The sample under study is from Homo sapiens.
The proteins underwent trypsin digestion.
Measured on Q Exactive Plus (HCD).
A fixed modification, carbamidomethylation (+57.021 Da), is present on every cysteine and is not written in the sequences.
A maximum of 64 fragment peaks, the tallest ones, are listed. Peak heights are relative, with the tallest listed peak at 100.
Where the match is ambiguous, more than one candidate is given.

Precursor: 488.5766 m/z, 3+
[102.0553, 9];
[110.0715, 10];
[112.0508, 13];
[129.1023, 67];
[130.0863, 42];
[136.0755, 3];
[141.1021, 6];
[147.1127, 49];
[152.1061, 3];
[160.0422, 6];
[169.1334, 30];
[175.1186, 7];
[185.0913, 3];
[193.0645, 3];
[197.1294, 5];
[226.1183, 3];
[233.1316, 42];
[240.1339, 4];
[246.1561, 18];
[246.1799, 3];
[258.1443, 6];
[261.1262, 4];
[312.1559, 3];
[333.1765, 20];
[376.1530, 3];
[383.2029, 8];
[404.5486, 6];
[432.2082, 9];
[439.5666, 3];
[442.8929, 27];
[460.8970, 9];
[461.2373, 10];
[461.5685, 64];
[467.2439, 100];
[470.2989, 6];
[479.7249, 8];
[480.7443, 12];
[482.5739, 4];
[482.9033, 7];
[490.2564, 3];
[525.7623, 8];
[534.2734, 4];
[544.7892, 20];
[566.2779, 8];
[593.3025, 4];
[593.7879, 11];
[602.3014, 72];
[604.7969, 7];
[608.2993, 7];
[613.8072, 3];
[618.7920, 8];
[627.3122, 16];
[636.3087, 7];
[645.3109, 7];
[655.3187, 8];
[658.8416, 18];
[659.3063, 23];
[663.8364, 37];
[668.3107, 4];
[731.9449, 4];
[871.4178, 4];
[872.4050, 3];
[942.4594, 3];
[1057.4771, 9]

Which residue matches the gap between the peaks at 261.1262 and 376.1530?
The peaks are 115.0268 apart, matching aspartate (D) with residue mass 115.0269.

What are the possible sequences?
M[Oxidation]IDKNLREDGEK
P(correct): 0.99

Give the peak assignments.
{"imm. E": 102.0553, "y1-18": 129.1023, "y1-17": 130.0863, "y1": 147.1127, "b2-64": 197.1294, "a2": 233.1316, "y2-18": 258.1443, "b2": 261.1262, "b3-64": 312.1559, "y3": 333.1765, "b3": 376.1530, "y11(3+)": 439.5666, "p-64(3+)": 467.2439, "y8(2+)": 480.7443, "p-18(3+)": 482.5739, "p-17(3+)": 482.9033, "y9(2+)": 544.7892, "b9(2+)": 566.2779, "y10-18(2+)": 593.3025, "y10-17(2+)": 593.7879, "y10(2+)": 602.3014, "y11(2+)": 658.8416, "b11(2+)": 659.3063, "y8-18": 942.4594}